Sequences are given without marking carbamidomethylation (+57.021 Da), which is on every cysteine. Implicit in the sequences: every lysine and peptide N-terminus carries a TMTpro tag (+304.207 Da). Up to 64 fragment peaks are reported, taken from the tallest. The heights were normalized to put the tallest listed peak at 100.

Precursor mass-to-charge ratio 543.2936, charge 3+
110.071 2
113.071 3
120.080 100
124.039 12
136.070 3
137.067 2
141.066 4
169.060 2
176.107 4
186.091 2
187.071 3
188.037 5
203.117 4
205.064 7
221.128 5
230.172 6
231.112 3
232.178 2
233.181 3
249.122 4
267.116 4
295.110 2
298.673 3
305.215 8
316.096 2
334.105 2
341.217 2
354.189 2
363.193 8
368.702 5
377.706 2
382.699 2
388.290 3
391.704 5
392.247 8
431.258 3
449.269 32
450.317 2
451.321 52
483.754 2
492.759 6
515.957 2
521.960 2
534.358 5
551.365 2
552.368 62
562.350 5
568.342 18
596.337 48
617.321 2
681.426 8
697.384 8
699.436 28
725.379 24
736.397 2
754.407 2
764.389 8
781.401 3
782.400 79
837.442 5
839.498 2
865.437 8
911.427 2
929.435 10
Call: SGFEGM(+15.99)FTK
Match confidence: almost certain
Alternative assignments: none
Mods: oxidation on M6
Theoretical neutral mass: 1626.8573 Da
Error: +1.0 ppm
Intensity explained: 83%
Bonds covered: 8 of 8
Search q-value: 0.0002
Protein match: E3 SUMO-protein ligase RanBP2 (RANBP2, P49792)
Precursor neutral mass: 1626.859 Da
Peak labels: 451.321 y1 +K, 552.368 y2 +T, 699.436 y3 +F, 392.247 b1 +S, 449.269 b2 +G, 596.337 b3 +F, 725.379 b4 +E, 782.400 b5 +G, 929.435 b6 +M(+15.99), 534.358 y2-H2O, 681.426 y3-H2O, 341.217 y3-H2O²⁺, 839.498 y5-CH4SO, 431.258 b2-H2O, 764.389 b5-H2O, 865.437 b6-CH4SO, 911.427 b6-H2O, 568.342 a3, 697.384 a4, 754.407 a5, 521.960 prec-CH4SO³⁺, 169.060 internal EG-H2O, 187.071 internal EG, 205.064 internal GM(+15.99), 221.128 internal FT-CO, 231.112 internal FT-H2O, 249.122 internal FT, 267.116 internal M(+15.99)F-CO, 295.110 internal M(+15.99)F, 316.096 internal EGM(+15.99)-H2O, 334.105 internal EGM(+15.99), 120.080 imm F, 305.215 whole tag

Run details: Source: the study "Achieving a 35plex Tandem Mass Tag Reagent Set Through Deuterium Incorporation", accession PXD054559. The origin of the sample is Homo sapiens. The sample: material: cells. The proteins had been digested by trypsin. The experiment used HCD for fragmentation.